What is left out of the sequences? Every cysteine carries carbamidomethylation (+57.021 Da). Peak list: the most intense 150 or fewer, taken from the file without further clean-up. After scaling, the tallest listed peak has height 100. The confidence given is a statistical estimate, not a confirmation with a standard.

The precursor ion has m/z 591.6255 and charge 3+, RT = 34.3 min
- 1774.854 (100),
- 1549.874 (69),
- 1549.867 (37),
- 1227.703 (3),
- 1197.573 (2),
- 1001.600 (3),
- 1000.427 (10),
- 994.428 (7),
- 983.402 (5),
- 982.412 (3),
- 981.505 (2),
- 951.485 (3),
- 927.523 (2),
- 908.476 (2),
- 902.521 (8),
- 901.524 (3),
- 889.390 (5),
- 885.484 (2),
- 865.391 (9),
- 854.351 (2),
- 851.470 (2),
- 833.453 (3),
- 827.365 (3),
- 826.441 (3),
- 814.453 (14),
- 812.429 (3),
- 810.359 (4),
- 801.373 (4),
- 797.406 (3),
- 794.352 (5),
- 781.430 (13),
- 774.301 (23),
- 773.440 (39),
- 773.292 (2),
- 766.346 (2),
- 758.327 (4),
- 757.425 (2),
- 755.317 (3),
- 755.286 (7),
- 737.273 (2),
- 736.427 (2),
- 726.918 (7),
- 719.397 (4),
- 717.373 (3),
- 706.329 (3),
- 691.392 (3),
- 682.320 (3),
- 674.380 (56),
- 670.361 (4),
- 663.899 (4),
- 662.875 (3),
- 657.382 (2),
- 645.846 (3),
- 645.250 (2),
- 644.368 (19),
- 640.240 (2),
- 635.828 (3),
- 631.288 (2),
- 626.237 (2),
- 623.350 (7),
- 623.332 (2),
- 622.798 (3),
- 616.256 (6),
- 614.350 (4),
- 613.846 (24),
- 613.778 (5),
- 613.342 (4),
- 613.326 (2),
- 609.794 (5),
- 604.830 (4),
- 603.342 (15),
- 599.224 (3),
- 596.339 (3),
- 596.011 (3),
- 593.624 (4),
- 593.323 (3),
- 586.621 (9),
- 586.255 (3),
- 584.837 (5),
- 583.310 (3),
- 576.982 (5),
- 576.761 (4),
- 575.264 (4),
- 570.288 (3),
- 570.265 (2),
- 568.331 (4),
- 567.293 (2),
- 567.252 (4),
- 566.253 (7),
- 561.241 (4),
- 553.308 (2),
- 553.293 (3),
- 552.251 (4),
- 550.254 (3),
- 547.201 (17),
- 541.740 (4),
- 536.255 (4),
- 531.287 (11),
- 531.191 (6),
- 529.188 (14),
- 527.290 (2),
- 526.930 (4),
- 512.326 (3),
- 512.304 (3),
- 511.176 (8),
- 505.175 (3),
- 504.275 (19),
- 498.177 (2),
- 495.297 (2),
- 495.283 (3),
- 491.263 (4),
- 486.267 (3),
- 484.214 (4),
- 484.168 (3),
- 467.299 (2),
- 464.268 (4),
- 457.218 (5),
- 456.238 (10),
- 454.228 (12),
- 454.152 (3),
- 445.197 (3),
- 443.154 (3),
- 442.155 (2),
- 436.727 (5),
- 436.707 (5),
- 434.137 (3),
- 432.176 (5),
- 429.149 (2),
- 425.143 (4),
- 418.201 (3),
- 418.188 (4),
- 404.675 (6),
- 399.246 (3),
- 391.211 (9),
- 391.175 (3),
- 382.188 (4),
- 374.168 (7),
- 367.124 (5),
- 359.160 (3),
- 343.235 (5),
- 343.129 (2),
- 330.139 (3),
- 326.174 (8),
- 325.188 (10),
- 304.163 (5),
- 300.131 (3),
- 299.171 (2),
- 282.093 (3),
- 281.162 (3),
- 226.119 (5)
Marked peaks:
y2 +ER: 304.163
y4 +LS: 504.275
y5 +V: 603.342
y6 +A: 674.380
y7 +V: 773.440
y8 +Q: 901.524
y11(2+) +PEV: 613.846
y14(3+) +TGS: 491.263
b6: 547.201
b8 +PE: 773.292
b10 +VQ: 1000.427
y3-NH3: 374.168
y4-H2O: 486.267
y11-H2O(2+): 604.830
b5-H2O: 442.155
b6-H2O: 529.188
b7-H2O: 626.237
b8-H2O: 755.286
b9-H2O: 854.351
b10-H2O: 982.412
b10-NH3: 983.402
QVA internal: 299.171
PEV internal: 326.174
PEVQ internal: 454.228
y11(2+)+i: 614.350
Top candidate: EGDTGSPEVQVAVLSER
ID confidence: 0.90
Other possibilities: nothing close
Modifications: none
Formula: C73H121N21O30
Backbone bonds with an ion: 9 of 16
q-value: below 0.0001
Taxon: Brucella abortus
Neutral mass: 1771.855 Da
Probably mixed in: RPDDFYAEHLLQDR (3+), giving b4 484.214, y4 531.287, b5 631.288, y6 781.430, b6 794.352, b7 865.391, b8 994.428

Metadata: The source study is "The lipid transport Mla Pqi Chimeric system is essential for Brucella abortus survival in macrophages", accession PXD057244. Organism of origin: Brucella abortus. Sample details: material: cell lysate; extract: Strep-tag affinity pull-down of MpcA (MagStrep XT beads). Enzyme used for proteolysis: trypsin. Mass spectrometer used: timsTOF Pro.